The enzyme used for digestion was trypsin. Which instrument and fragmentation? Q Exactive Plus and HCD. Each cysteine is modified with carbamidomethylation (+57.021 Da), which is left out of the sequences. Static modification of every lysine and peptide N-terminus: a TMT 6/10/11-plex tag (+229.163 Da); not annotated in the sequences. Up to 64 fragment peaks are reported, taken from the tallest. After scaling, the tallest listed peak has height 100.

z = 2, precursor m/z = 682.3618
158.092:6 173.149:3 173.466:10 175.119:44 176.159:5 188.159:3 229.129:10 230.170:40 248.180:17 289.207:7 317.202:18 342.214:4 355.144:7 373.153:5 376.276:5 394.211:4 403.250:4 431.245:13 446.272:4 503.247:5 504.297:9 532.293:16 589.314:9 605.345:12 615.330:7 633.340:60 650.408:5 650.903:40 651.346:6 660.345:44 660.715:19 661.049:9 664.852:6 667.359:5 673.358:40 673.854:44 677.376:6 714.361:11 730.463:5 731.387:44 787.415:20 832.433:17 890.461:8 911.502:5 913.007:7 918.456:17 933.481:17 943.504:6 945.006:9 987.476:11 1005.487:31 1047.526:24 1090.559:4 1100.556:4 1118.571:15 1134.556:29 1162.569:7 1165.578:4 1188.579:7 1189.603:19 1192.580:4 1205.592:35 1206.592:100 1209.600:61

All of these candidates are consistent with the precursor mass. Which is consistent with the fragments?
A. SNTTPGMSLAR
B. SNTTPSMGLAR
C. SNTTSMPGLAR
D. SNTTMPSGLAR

A; SNTTPGMSLAR. b and y ions with a match: 15 for A, 12 for B, 12 for C and 12 for D.

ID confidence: 99%
Fragment annotation: 633.340 = b4, 175.119 = y1, 731.387 = y7, 673.854 = precursor-NH3++, 673.358 = precursor-H2O++, 230.170 = tag ion, 1005.487 = b8, 1047.526 = y10, 787.415 = b6, 1189.603 = b10, 317.202 = b1, 933.481 = y9, 918.456 = b7, 832.433 = y8, 532.293 = b3, 1118.571 = b9, 431.245 = b2, 605.345 = a4, 714.361 = y7-NH3, 987.476 = b8-H2O, 229.129 = y2-NH3, 504.297 = a3, 890.461 = a7, 289.207 = a1, 615.330 = b4-H2O, 158.092 = y1-NH3, 373.153 = internal PGMS, 342.214 = y3-NH3, 403.250 = a2, 446.272 = y4, 1100.556 = b9-H2O